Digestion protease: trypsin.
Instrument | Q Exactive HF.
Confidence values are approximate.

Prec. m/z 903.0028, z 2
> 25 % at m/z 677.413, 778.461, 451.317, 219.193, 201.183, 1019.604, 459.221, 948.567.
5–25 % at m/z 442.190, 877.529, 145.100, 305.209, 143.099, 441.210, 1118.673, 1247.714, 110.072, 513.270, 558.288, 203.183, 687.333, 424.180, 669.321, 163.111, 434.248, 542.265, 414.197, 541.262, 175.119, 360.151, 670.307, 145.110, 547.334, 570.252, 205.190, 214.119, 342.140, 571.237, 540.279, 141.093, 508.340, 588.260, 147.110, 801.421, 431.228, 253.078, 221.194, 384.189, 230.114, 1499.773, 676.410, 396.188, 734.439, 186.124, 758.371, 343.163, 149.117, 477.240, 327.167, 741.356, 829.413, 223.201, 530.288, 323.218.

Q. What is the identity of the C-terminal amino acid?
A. K (lysine).

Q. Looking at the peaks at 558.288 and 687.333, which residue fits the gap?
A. That is a gap of 129.045, so it matches glutamate (E) (residue mass 129.043).

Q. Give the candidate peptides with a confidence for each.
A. VSGTNVEVAAVTPEK(+304.21) (almost certain, 99%)

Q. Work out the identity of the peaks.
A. {"int. NV-CO": 186.124, "int. NV": 214.119, "b4-H2O": 327.167, "int. NVE": 343.163, "int. SGTN": 360.151, "a5": 431.228, "b5-H2O": 441.210, "b5-NH3": 442.190, "y1": 451.317, "b5": 459.221, "b6-H2O": 540.279, "b6-NH3": 541.262, "b6": 558.288, "b7-H2O": 669.321, "b7-NH3": 670.307, "y3": 677.413, "b7": 687.333, "y4": 778.461, "y5": 877.529, "y6": 948.567, "y7": 1019.604, "y8": 1118.673, "y9": 1247.714}

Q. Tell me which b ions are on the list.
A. b5, b6 and b7.

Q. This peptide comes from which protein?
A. Proteasome subunit alpha type (C7M84_009489, A0A3R7PNG1), residues 210 to 224.

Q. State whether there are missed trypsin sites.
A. No missed cleavages.

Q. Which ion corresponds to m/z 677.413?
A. You are looking at y3 at m/z 677.413, which corresponds to the last 3 residues (PEK), charge 1+.